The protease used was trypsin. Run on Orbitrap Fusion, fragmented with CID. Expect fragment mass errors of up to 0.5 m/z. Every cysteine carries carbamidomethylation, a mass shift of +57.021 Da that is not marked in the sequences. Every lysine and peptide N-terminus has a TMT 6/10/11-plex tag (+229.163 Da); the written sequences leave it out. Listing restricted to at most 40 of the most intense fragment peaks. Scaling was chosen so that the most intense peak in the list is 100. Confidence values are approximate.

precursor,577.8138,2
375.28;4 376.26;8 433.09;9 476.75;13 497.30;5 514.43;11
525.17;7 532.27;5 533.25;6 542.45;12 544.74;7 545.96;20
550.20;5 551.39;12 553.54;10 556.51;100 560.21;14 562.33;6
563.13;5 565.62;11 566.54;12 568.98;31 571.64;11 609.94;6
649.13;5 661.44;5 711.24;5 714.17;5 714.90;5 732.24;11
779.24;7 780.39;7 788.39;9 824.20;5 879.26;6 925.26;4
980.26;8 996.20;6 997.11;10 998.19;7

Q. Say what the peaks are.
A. 551.39 [y5]; 711.24 [y6]; 824.20 [y7]; 661.44 [b4]; 732.24 [b5]; 879.26 [b6]; 980.26 [b7]; 533.25 [y5-H2O]; 714.17 [b5-H2O]; 568.98 [parent-H2O++]

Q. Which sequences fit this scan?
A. TLCGAFTR (very strong, 99%)

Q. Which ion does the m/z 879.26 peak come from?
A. What appears at m/z 879.26 is b6, namely the first 6 residues (TLCGAF), charge 1+.